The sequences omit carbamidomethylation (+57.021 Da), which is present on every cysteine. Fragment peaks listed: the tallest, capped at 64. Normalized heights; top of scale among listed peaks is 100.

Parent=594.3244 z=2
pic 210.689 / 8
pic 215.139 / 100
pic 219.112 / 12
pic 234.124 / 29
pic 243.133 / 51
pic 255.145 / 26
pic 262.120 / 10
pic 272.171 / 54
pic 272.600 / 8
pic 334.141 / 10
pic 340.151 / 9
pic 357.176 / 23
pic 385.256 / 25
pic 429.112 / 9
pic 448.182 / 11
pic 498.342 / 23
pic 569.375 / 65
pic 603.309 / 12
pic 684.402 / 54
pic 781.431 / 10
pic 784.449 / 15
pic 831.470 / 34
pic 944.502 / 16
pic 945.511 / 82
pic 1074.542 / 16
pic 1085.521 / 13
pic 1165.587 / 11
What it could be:
- LENFDAIIPR	99%
Modifications: none
Share of listed intensity explained: 82%
Protein match: Probable alpha-L-glutamate ligase (rimK, B1XQE7)
Observed mass: 1186.634 Da
Order not shown by the fragments: L1-E2, P9-R10
Assignments:
| m/z | ion |
|---|---|
| 215.139 | a2 |
| 234.124 | NF-CO internal |
| 243.133 | b2 |
| 255.145 | y2-NH3 |
| 262.120 | NF internal |
| 272.171 | y2 |
| 334.141 | FDA internal |
| 340.151 | b3-NH3 |
| 357.176 | b3 |
| 385.256 | y3 |
| 448.182 | NFDA internal |
| 498.342 | y4 |
| 569.375 | y5 |
| 684.402 | y6 |
| 831.470 | y7 |
| 945.511 | y8 |

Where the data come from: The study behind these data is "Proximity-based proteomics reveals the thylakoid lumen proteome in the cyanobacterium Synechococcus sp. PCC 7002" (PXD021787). Species in the dataset: Synechococcus sp. and Picosynechococcus sp. PCC 7002. Recorded for this sample: strain: PCC 7002; material: cells; medium: A+ medium, 37 °C, continuous light; treatment: biotin-phenol 2.5 mM 30 min then H2O2 10 mM 1 min (APEX2 labelling); extract: streptavidin enrichment of biotinylated proteins, on-bead trypsin digest. Digestion enzyme: trypsin. Measured on Q Exactive HF-X. Fragment peaks have been charge-reduced to 1+ wherever their charge could be determined.